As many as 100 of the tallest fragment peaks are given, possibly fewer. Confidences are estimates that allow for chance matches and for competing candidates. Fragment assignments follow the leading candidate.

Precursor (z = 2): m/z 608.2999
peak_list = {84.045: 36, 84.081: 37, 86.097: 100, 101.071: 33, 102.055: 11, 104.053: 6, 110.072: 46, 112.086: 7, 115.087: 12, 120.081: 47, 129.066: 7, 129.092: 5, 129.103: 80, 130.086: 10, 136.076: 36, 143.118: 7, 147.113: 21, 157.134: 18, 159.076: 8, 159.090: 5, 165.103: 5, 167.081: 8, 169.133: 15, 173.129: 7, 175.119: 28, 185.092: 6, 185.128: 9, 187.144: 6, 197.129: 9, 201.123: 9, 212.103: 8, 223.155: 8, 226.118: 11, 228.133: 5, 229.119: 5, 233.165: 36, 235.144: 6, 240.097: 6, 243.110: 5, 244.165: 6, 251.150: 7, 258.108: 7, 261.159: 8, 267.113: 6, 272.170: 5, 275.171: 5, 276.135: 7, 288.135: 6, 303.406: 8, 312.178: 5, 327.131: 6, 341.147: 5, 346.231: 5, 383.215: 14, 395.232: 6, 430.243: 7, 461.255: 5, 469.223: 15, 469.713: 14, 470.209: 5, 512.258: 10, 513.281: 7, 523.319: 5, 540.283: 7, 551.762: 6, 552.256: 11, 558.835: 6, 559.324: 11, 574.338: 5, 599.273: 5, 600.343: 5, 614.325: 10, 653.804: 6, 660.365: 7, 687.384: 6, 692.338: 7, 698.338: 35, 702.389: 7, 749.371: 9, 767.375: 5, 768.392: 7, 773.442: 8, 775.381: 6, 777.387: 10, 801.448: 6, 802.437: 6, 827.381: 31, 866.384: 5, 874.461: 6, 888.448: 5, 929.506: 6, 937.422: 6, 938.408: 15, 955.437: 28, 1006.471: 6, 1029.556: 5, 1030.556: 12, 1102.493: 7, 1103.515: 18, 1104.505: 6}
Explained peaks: 84.045 immonium E-H2O, 86.097 immonium L/I, 101.071 immonium Q, 102.055 immonium E, 110.072 immonium H, 112.086 immonium R-NH3, 120.081 immonium F, 159.090 immonium W, 175.119 y1, 233.165 a2, 261.159 b2, 312.178 y2, 383.215 y3, 469.713 y7-NH3++, 512.258 y4, 551.762 y8++, 698.338 y5, 827.381 y6, 937.422 y7-H2O, 938.408 y7-NH3, 955.437 y7
Assignment: LFQEWEAHR [99%]
Molecular formula: C56H78N16O15
Bonds covered: 8 of 8
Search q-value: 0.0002
Protein: Ribosome quality control complex subunit TCF25 (TCF25, Q9BQ70)
Neutral mass: 1214.585 Da

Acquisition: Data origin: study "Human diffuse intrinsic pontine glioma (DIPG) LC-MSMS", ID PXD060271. The sample is from Homo sapiens. Proteins were subjected to digestion with trypsin. The spectra come from Q Exactive HF, and fragmentation was by HCD.